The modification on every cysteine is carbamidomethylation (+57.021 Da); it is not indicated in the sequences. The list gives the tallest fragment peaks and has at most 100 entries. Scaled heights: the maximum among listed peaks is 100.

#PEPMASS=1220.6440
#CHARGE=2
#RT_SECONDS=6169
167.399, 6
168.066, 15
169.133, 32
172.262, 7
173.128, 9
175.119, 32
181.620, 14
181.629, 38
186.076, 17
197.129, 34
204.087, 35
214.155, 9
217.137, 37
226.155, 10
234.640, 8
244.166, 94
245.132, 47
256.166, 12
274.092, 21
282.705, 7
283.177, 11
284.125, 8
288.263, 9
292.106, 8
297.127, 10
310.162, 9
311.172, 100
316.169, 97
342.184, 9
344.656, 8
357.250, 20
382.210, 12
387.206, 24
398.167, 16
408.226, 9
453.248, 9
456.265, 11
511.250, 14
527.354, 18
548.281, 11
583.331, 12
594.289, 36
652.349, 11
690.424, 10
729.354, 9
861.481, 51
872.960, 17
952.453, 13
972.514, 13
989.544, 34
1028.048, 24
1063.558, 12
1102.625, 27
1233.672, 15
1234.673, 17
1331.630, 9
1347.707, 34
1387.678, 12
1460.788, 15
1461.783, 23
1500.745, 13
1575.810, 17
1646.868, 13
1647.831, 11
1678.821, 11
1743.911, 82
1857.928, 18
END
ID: MLAAPVNPADINMIQGNYGLLPK
Confidence in the match: secure, 99%
Mods: none | Elemental formula: C109H178N28O31S2 | Mass error: +3.3 ppm | Explained intensity: 68% | Protein: Enoyl-[acyl-carrier-protein] reductase, mitochondrial (Mecr, G3H1X7) | Taxon: Cricetulus griseus | Precursor neutral mass: 2439.273 Da
Fragment annotation:
int. PV-CO: 169.13
int. PV: 197.13
a2+: 217.14
y2-H2O+: 226.16
y2+: 244.17
b2+: 245.13
int. LAA: 256.17
int. PAD: 284.13
int. PVN: 311.17
b3+: 316.17
y3+: 357.25
int. APVN: 382.21
b4+: 387.21
int. NPAD: 398.17
int. PVNP: 408.23
int. PADIN: 511.25
y5+: 527.35
b6+: 583.33
int. PVNPAD: 594.29
y6+: 690.42
y8+: 861.48
y9-NH3+: 972.51
y9+: 989.54
y10+: 1102.63
y11+: 1233.67
y11+ isotope: 1234.67
y12+: 1347.71
y13+: 1460.79
y13+ isotope: 1461.78
y14+: 1575.81
y15+: 1646.87
y16+: 1743.91

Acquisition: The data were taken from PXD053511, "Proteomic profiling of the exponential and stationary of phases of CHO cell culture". Taxon: Cricetulus griseus. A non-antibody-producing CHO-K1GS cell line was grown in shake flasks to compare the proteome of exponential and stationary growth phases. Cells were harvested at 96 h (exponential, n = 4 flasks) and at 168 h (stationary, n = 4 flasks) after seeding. Experimental condition: strain: CHO-K1GS (non-antibody producing); material: cell pellet; medium: CD FortiCHO with 4 mM L-glutamine; treatment: cycloheximide before harvest; dose: 100 µg/ml for 5 min; time: 96 h (exponential phase). Proteins were cut into peptides with trypsin. The measurements used Orbitrap Eclipse as the mass spectrometer and HCD for fragmentation.